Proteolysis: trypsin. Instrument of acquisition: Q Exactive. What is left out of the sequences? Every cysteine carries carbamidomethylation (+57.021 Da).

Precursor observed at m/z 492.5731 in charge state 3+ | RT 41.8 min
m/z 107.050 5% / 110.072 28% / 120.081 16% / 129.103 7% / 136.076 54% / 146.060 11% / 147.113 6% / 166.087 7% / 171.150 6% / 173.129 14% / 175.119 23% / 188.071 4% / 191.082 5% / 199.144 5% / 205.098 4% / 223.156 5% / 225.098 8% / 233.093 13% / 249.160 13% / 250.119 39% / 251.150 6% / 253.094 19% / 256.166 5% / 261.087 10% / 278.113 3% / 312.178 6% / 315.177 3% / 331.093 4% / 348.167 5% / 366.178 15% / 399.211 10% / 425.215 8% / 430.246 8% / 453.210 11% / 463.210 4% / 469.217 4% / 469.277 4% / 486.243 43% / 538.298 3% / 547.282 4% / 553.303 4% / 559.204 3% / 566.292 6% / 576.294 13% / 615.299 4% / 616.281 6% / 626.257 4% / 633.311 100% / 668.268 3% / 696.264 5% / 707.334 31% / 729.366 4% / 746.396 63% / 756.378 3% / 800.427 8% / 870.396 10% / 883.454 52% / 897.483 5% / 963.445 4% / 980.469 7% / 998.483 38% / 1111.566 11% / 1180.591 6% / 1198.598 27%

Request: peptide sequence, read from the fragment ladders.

The precursor ion (m/z 492.5731, charge 3+) has a neutral mass of 1474.697 Da.

The y series is read from the C-terminus and starts from water plus a proton (19.018):
y1 175.119: +156.101 = R
y2 312.178: +137.059 = H
y3 399.211: +87.033 = S
y4 486.243: +87.032 = S
y5 633.311: +147.068 = F
y6 746.396: +113.085 = L/I
y7 883.454: +137.058 = H
y8 998.483: +115.029 = D
y9 1111.566: +113.083 = L/I
y10 1198.598: +87.032 = S
Going from the last y ion to the whole peptide (MH+): 277.11 = a gap that fits N + Y (order open)

These singly charged ions give only part of the sequence: {277.11}SLDHLFSSHR. L is written for L/I.

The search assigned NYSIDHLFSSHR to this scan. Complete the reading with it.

277.11: NY, 277.106 by calculation
Calculated mass 1474.695 Da; observed 1474.697 Da.

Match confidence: 0.99
Fragment ions:
175.119: y1
312.178: y2
399.211: y3
486.243: y4
633.311: y5
746.396: y6
883.454: y7
998.483: y8
1111.566: y9
1198.598: y10
278.113: b2
469.217: y4-NH3
615.299: y5-H2O
616.281: y5-NH3
729.366: y6-NH3
980.469: y8-H2O
547.282: y9-H2O^2
1180.591: y10-H2O
261.087: b2-NH3
250.119: a2
223.156: int HL-CO
225.098: int SH
251.150: int HL
253.094: int DH
366.178: int IDH
453.210: int SIDH
110.072: imm. H
120.081: imm. F
136.076: imm. Y
Further peaks fit a co-eluting peptide: LYMLQCR, charge 2, m/z 492.24; its peaks: y3 463.210, y4 576.294, y5 707.334, y6 870.396